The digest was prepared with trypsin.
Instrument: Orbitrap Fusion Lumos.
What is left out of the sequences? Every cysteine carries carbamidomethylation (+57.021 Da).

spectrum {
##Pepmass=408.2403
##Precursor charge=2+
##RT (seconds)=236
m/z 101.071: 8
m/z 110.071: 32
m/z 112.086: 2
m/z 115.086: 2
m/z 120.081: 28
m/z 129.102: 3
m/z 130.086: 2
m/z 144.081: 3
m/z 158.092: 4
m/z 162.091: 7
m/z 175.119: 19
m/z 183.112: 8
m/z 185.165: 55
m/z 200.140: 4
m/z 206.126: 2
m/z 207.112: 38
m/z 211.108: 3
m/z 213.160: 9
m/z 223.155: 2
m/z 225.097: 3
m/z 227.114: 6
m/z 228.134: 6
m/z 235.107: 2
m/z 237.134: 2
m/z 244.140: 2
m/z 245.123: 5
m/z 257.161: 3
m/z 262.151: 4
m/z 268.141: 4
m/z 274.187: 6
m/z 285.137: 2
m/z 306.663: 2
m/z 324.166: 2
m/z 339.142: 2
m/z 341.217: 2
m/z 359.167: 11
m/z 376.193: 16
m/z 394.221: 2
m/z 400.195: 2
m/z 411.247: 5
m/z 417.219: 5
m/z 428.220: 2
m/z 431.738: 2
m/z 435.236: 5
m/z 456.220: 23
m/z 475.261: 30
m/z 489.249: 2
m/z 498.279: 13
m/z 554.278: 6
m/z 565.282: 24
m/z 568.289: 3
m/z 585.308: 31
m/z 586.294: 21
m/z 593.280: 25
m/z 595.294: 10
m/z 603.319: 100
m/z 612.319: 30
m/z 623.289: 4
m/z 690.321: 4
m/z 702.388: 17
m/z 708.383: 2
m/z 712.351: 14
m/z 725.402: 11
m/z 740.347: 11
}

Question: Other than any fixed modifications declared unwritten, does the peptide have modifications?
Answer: Nope.

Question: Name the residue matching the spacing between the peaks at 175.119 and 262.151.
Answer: The observed gap, 87.032, agrees with the residue mass of serine (S), 87.032.

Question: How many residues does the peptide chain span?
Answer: Its length is 7 residues.

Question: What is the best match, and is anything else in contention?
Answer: LVQVNSR
Chance of being right: 0.99

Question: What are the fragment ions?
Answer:
ion	m/z
y1	175.12
y2	262.15
y3	376.19
y4	475.26
y5	603.32
y6	702.39
b2	213.16
b3	341.22
y1-NH3	158.09
y2-H2O	244.14
y2-NH3	245.12
y3-NH3	359.17
y5-H2O	585.31
y5-NH3	586.29
a2	185.17
internal VQ-CO	200.14
internal VQ	228.13
imm Q	101.07
imm R-NH3	112.09

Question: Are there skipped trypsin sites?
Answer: No site was missed.

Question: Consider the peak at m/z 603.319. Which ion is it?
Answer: For m/z 603.319, the assignment is y5: the last 5 residues (QVNSR), charge 1+.

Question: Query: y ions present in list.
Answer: y1, y2, y3, y4, y5 and y6.